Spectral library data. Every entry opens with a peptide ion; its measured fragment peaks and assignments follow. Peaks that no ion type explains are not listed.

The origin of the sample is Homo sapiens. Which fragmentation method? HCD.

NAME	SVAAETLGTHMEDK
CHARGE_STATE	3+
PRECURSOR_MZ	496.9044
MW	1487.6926
| m/z (Th) | Abund | Ion |
| --- | --- | --- |
| 115.087 | 8 | int AA-CO |
| 129.103 | 3 | y1-H2O |
| 130.087 | 3 | y1-NH3 |
| 143.082 | 15 | int AA |
| 147.113 | 5 | y1 |
| 159.113 | 100 | a2 |
| 173.093 | 3 | int AE-CO |
| 187.108 | 26 | b2 |
| 187.144 | 5 | int TL-CO |
| 201.087 | 6 | int AE |
| 213.087 | 5 | int ET-H2O |
| 215.139 | 2 | int TL |
| 231.098 | 4 | int ET |
| 244.130 | 2 | y2-H2O |
| 258.146 | 7 | b3 |
| 262.140 | 12 | y2 |
| 272.125 | 7 | int AAE |
| 284.125 | 4 | int AET-H2O |
| 296.135 | 3 | int GTH |
| 302.135 | 5 | int AET |
| 373.173 | 10 | y3-H2O |
| 391.184 | 3 | y3 |
| 409.179 | 3 | y7²⁺ |
| 465.724 | 5 | y8²⁺ |
| 516.247 | 13 | y9²⁺ |
| 522.225 | 8 | y4 |
| 571.762 | 15 | y10-H2O²⁺ |
| 580.769 | 10 | y10²⁺ |
| 616.287 | 10 | y11²⁺ |
| 642.800 | 5 | y12-H2O²⁺ |
| 651.804 | 20 | y12²⁺ |
| 760.330 | 7 | y6 |
| 799.343 | 4 | y7-H2O |
| 817.352 | 41 | y7 |
| 912.433 | 3 | y8-H2O |
| 930.437 | 17 | y8 |
| 1014.458 | 3 | y9-NH3 |
| 1031.487 | 13 | y9 |
| 1142.520 | 3 | y10-H2O |
| 1160.527 | 5 | y10 |
$$$$
Probability: 99%

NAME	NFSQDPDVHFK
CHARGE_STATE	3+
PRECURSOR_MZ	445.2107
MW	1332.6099
| m/z (Th) | Abund | Ion |
| --- | --- | --- |
| 110.071 | 24 | immonium H |
| 120.081 | 100 | immonium F |
| 129.102 | 16 | y1-H2O |
| 130.086 | 10 | y1-NH3 |
| 147.113 | 20 | y1 |
| 185.092 | 8 | int DP-CO |
| 198.087 | 6 | int SQ-H2O |
| 213.087 | 18 | int DP |
| 216.097 | 26 | int SQ |
| 216.123 | 8 | y3²⁺ |
| 234.123 | 83 | a2 |
| 237.134 | 13 | int VH |
| 244.092 | 12 | int QD |
| 245.092 | 37 | b2-NH3 |
| 257.139 | 10 | int HF-CO |
| 262.118 | 28 | b2 |
| 265.658 | 11 | y4²⁺ |
| 285.134 | 32 | int HF |
| 294.181 | 40 | y2 |
| 312.155 | 9 | int PDV |
| 328.113 | 8 | int DPD |
| 331.124 | 15 | int SQD |
| 331.140 | 6 | b3-H2O |
| 352.161 | 14 | int DVH |
| 371.697 | 65 | y6²⁺ |
| 384.203 | 12 | int VHF |
| 431.239 | 53 | y3 |
| 449.213 | 30 | int PDVH |
| 484.233 | 7 | y8-H2O²⁺ |
| 484.728 | 16 | y8-NH3²⁺ |
| 530.308 | 37 | y4 |
| 596.283 | 18 | int PDVHF |
| 627.321 | 5 | y5-H2O |
| 645.335 | 38 | y5 |
| 742.388 | 70 | y6 |
| 857.416 | 19 | y7 |
$$$$
Probability: 99%

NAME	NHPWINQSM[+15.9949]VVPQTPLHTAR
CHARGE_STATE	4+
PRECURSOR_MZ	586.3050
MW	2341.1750
| m/z (Th) | Abund | Ion |
| --- | --- | --- |
| 110.073 | 6 | immonium H |
| 175.120 | 9 | y1 |
| 219.118 | 6 | int M[+15.9949]V-CO |
| 226.120 | 24 | int PQ |
| 247.112 | 9 | int M[+15.9949]V |
| 252.111 | 34 | b2 |
| 284.142 | 7 | int PW |
| 327.168 | 17 | int PQT |
| 334.146 | 12 | int SM[+15.9949]V |
| 340.860 | 6 | y9³⁺ |
| 346.182 | 13 | int M[+15.9949]VV |
| 347.206 | 6 | y3 |
| 381.690 | 5 | b6²⁺ |
| 389.224 | 6 | y7-H2O²⁺ |
| 480.226 | 12 | b8-H2O²⁺ |
| 484.265 | 9 | y4 |
| 501.782 | 15 | y9-H2O²⁺ |
| 510.786 | 100 | y9²⁺ |
| 535.245 | 17 | b4 |
| 553.750 | 8 | b9-H2O²⁺ |
| 560.319 | 21 | y10²⁺ |
| 620.338 | 5 | a5 |
| 639.326 | 6 | int PWINQ |
| 648.326 | 28 | b5 |
| 694.407 | 47 | y6 |
| 762.375 | 22 | b6 |
| 795.451 | 26 | y7 |
| 890.430 | 10 | b7 |
| 923.511 | 10 | y8 |
| 959.453 | 7 | b8-H2O |
| 1020.563 | 69 | y9 |
$$$$
Probability: 99%